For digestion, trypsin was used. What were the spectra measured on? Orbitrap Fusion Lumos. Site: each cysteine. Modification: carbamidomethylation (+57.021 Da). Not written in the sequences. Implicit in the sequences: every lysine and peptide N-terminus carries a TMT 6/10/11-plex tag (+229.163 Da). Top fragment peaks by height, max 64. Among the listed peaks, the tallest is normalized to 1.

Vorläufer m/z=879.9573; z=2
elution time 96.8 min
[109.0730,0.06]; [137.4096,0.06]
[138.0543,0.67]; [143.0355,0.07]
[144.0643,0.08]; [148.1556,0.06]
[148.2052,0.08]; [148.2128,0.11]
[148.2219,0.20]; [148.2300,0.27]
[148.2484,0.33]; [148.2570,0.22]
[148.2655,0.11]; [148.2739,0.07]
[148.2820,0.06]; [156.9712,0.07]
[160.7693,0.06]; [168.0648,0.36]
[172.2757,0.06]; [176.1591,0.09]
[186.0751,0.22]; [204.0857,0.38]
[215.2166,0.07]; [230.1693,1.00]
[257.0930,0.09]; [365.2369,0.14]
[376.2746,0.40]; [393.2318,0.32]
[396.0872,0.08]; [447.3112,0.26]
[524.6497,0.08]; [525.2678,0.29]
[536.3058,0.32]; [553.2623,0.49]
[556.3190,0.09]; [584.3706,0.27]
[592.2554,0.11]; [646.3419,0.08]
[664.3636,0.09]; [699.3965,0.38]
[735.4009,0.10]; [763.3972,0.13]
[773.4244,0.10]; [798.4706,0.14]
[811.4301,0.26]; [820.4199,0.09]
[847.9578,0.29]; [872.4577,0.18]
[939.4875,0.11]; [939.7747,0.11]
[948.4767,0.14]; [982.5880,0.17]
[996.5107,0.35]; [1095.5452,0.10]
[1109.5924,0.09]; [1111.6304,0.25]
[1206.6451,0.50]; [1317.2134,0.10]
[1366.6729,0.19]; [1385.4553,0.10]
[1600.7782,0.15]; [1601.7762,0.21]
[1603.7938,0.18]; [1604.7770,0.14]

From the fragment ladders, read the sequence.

The precursor appears at m/z 879.9573 with charge 2+; its neutral mass is 1757.900 Da.

Reading the y ions from the C-terminus, with water plus a proton (19.018) as the start:
y1 376.2746: +357.2568 = K(+229.16)
y2 536.3058: +160.0312 = C(+57.02)
y3 664.3636: +128.0578 = Q
y4 811.4301: +147.0665 = F
y5 939.4875: +128.0574 = Q
y6 996.5107: +57.0232 = G
y7 1109.5924: +113.0817 = L/I
y8 1206.6451: +97.0527 = P
y9 1366.6729: +160.0278 = C(+57.02)
Step from the last y ion to MH+: 392.23 = Y with the terminal +229.16

b series | from N-terminus | start H+ (1.007):
b1 393.2318: +392.2245 = Y with the terminal +229.16
b2 553.2623: +160.0305 = C(+57.02)
b4 763.3972: +210.1349 = a gap that may be L/I + P (this step gives no order)
b5 820.4199: +57.0227 = G
b6 948.4767: +128.0568 = Q
b7 1095.5452: +147.0685 = F
Delta (MH+ - H2O - last b): 645.35 = a gap, left open

YCPLGQFQCK is the matched peptide, and its calculated mass is 1757.900 Da. The steps do not tell L from I, so the letters chosen there are not shown by the ladders.

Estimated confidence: 0.99
Fragment assignments:
376.2746,y(1)
536.3058,y(2)
664.3636,y(3)
811.4301,y(4)
939.4875,y(5)
996.5107,y(6)
1109.5924,y(7)
1206.6451,y(8)
1366.6729,y(9)
393.2318,b(1)
553.2623,b(2)
763.3972,b(4)
820.4199,b(5)
948.4767,b(6)
1095.5452,b(7)
365.2369,a(1)
525.2678,a(2)
735.4009,a(4)
230.1693,whole tag